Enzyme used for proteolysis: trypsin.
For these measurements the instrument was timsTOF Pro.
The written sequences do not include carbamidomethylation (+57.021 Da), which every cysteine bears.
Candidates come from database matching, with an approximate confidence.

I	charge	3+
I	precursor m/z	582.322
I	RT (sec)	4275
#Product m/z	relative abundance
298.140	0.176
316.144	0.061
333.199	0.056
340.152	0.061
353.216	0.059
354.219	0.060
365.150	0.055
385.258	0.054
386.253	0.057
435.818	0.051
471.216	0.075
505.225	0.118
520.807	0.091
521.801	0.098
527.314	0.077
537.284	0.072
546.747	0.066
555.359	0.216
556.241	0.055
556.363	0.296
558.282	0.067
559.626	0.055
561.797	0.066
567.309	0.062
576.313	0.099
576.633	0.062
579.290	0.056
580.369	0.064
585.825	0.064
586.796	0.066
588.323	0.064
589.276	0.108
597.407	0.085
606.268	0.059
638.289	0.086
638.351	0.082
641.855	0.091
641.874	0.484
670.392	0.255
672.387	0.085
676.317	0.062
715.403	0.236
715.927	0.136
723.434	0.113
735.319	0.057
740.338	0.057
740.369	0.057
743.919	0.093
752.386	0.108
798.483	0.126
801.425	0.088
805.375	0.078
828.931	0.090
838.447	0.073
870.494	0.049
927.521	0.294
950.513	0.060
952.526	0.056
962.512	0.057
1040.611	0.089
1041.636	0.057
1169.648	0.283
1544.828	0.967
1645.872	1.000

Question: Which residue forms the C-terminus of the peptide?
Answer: Arginine, i.e. R.

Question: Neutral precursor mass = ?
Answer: Computed: 1743.944 Da. Method: (m/z − 1.00728) × 3.

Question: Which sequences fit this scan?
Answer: VTDFIELEKN(deam)GIIPR (confidence 99%)

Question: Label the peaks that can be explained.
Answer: 385.258 is y3 +IPR; 555.359 is y5 +GI; 670.392 is y6 +N(deam); 798.483 is y7 +K; 927.521 is y8 +E; 1040.611 is y9 +L; 520.807 is y9^2; 1169.648 is y10 +E; 641.874 is y11^2 +I; 715.403 is y12^2 +F; 1544.828 is y13 +D; 1645.872 is y14 +T; 298.140 is b3-18; 558.282 is b5-18; 586.796 is b10-18^2; 505.225 is int(DFIE)

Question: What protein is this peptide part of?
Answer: Outer membrane protein TolC (SAMN05444388_102476, A0A1M5JCZ8), residues 173 to 187.

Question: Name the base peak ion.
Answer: Ion: y14. m/z: 1645.872. Corresponds to the last 14 residues (TDFIELEKNGIIPR), charge 1+.